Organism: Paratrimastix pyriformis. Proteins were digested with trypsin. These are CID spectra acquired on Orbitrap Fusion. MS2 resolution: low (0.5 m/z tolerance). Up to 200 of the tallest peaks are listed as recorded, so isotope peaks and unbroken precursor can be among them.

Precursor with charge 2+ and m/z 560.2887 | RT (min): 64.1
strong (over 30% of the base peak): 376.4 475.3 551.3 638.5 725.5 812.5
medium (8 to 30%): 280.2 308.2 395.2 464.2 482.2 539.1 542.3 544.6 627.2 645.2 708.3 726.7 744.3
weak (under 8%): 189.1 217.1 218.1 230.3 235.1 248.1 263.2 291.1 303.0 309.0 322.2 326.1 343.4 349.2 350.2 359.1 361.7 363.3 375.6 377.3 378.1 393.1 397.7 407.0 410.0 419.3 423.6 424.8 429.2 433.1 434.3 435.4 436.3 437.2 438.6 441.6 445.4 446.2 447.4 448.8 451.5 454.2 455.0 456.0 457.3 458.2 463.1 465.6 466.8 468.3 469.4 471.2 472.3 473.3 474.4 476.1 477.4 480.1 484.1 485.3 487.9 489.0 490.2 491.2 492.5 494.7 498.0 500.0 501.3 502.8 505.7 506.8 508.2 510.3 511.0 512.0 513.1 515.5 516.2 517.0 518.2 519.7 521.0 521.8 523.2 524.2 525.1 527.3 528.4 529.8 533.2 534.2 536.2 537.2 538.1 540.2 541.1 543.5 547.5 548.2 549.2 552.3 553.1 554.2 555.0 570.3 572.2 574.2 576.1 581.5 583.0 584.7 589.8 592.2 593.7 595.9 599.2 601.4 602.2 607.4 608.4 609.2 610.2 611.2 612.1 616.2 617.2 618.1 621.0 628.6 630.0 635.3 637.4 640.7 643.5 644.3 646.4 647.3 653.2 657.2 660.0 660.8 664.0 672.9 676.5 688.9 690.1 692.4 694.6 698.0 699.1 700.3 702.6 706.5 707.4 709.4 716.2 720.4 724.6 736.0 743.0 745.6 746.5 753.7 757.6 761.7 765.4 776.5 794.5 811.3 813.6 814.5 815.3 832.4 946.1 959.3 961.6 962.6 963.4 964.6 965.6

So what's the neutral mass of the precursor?
Multiplying (m/z − 1.00728) by 2 gives a neutral mass of 1118.563 Da.

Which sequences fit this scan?
C(+57.02)FSSYVK(+229.16)
Estimated probability: 0.99

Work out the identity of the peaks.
[(280.2, "a2+"), (308.2, "b2+"), (376.4, "y1+"), (395.2, "b3+"), (457.3, "y2-H2O+"), (464.2, "b4-H2O+"), (475.3, "y2+"), (476.1, "y2+ isotope"), (482.2, "b4+"), (551.3, "prec-H2O++"), (617.2, "a5+"), (627.2, "b5-H2O+"), (638.5, "y3+"), (645.2, "b5+"), (646.4, "b5+ isotope"), (725.5, "y4+"), (726.7, "y4+ isotope"), (744.3, "b6+"), (794.5, "y5-H2O+"), (812.5, "y5+"), (813.6, "y5+ isotope")]

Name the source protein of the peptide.
60S ribosomal protein L3 (PAPYR_9099, A0ABQ8UBZ4), residues 127 to 133.

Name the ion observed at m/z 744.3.
Ion b6+ is the peak at m/z 744.3: the first 6 residues (CFSSYV), charge 1+.

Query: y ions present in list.
y1, y2, y3, y4 and y5.